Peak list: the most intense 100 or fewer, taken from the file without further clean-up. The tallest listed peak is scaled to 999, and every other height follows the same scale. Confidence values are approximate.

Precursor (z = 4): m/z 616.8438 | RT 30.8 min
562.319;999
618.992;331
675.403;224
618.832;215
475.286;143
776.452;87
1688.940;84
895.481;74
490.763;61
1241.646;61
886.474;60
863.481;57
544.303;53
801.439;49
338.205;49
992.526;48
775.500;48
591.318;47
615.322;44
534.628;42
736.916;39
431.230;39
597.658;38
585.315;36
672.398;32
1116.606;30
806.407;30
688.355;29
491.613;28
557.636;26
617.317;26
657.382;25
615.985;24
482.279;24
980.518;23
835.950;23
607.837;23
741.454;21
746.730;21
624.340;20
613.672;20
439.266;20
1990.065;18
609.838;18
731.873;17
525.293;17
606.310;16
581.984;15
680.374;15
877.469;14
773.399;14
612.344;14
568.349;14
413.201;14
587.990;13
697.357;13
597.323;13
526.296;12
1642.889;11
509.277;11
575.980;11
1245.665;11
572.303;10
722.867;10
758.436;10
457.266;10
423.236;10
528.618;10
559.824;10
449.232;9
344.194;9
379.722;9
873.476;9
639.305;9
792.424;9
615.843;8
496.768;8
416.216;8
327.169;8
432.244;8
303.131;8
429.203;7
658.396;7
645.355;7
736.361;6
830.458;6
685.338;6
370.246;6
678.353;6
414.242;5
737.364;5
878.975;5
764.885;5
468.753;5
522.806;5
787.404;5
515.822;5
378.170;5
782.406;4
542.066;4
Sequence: IISTKKTEKSNIEESTISSQKI - fairly confident
Chemical formula: C105H186N28O39
Share of listed intensity explained: 55%
Bond coverage: 9 of 21
Source protein: Alpha-internexin (Cadr_000009493, A0A5N4DI42)
Protein positions: 478-499
Fragment assignments: [(475.286, "y4"), (562.319, "y5"), (675.403, "y6"), (338.205, "y6++"), (776.452, "y7"), (863.481, "y8"), (432.244, "y8++"), (992.526, "y9"), (496.768, "y9++"), (782.406, "y14++"), (746.730, "y20+++"), (672.398, "b12++"), (736.916, "b13++"), (491.613, "b13+++"), (801.439, "b14++"), (534.628, "b14+++"), (895.481, "b16++"), (597.323, "b16+++"), (1990.065, "b18"), (370.246, "y3-H2O"), (544.303, "y5-H2O"), (758.436, "y7-H2O"), (379.722, "y7-H2O++"), (423.236, "y8-H2O++"), (835.950, "b15-H2O++"), (886.474, "b16-H2O++"), (612.344, "precursor-H2O++++"), (303.131, "SSQ internal"), (344.194, "SQK internal"), (416.216, "ISSQ internal")]

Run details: The biological source of the sample is Camelus dromedarius. Seasonal peptidomics of the dromedary camel supraoptic nucleus, part of a study linking hypothalamo-neurohypophyseal system adaptation to summer dehydration. Tissue extracts from summer (n=3) and winter (n=4) animals were pooled by season, fractionated by HPLC, and peptide-containing fractions were characterized by LC-MS/MS for qualitative comparison. Experimental condition: run type: fraction series; material: supraoptic nucleus; setting: winter; extract: aqueous 2,5-dihydroxybenzoic acid extract, C18 HPLC fraction. The analysis was done without digesting the sample with a protease. Instrument used: impact HD.